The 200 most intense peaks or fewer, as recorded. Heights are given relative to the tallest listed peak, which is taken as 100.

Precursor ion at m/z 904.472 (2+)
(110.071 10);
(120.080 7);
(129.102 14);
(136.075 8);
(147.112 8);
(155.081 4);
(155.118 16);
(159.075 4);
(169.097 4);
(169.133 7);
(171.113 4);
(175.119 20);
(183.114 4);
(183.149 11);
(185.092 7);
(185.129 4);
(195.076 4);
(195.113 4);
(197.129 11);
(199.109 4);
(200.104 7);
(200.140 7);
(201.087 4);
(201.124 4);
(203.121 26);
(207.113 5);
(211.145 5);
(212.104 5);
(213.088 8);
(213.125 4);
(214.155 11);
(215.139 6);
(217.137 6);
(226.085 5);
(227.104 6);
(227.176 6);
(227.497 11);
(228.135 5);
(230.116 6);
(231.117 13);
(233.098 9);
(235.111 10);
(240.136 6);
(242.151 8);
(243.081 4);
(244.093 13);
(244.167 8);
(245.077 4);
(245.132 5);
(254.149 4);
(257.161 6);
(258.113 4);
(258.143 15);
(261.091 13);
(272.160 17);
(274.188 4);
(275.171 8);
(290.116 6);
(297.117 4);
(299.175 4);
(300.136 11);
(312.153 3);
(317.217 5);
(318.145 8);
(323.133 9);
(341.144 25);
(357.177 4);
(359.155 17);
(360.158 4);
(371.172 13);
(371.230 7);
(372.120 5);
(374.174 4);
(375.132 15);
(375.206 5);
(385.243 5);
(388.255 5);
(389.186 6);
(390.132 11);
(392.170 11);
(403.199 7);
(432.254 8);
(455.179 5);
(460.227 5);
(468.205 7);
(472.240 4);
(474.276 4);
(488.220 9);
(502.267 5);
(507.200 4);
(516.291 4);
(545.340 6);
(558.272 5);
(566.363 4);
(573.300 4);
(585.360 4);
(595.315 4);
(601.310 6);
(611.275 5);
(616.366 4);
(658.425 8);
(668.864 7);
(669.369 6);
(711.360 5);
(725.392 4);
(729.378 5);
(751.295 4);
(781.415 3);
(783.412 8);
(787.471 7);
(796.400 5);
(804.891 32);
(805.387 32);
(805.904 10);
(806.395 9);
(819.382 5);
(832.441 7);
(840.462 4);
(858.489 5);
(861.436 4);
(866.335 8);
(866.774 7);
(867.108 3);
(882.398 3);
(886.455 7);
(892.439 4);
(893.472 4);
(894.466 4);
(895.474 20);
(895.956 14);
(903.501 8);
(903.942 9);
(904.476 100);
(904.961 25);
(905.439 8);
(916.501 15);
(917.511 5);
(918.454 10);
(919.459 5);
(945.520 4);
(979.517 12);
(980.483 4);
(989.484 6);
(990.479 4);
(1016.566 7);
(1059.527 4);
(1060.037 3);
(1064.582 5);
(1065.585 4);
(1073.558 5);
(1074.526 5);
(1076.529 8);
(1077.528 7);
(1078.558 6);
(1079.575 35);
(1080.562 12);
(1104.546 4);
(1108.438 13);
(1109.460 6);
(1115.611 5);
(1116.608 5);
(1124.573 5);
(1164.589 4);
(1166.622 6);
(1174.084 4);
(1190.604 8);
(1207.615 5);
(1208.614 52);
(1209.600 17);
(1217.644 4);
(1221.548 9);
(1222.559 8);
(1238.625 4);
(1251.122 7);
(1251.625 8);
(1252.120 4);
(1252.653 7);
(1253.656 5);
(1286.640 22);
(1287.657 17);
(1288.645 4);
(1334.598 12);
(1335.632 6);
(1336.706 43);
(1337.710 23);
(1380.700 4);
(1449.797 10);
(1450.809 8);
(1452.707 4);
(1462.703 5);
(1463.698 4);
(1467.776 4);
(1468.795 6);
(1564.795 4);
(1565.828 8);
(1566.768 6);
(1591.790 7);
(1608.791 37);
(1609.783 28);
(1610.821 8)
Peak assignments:
175.119 y1 +R
274.188 y2 +V
432.254 y4 +AS
545.340 y5 +L
658.425 y6 +L
787.471 y7 +E
916.501 y8 +E
1079.575 y9 +Y
1208.614 y10 +E
1336.706 y11 +K
668.864 y11(2+)
1449.797 y12 +I
725.392 y12(2+)
359.155 b3 +ETQ
472.240 b4 +I
729.378 b6 +KE
892.439 b7 +Y
257.161 y2-NH3
1190.604 y10-H2O
213.088 b2-H2O
341.144 b3-H2O
711.360 b6-H2O
895.474 prec-H2O(2+)
895.956 prec-NH3(2+)
904.476 prec(2+)
240.136 internal ASV-H2O
254.149 internal LAS-H2O
258.143 internal ASV
272.160 internal LAS
371.230 internal IKE
385.243 internal LLAS
136.075 imm. Y
360.158 b3 isotope
669.369 y11(2+) isotope
917.511 y8 isotope
1337.710 y11 isotope
1450.809 y12 isotope
Best match: ETQIKEYEELLASVR, confident, 99%
Modified residues: none; Molecular formula: C79H130N20O28; Calculated monoisotopic mass: 1806.9363 Da; Protein: POF1B actin binding protein (POF1B, A0A3Q1M9P6); Location: 376-390; Precursor neutral mass: 1806.929 Da

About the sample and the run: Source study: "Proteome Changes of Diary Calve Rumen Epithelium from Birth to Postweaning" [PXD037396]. The sample was obtained from Bos taurus. Experimental condition: strain: Holstein; material: rumen epithelium. Cleavage enzyme: trypsin. Data were collected with HCD fragmentation on Q Exactive HF.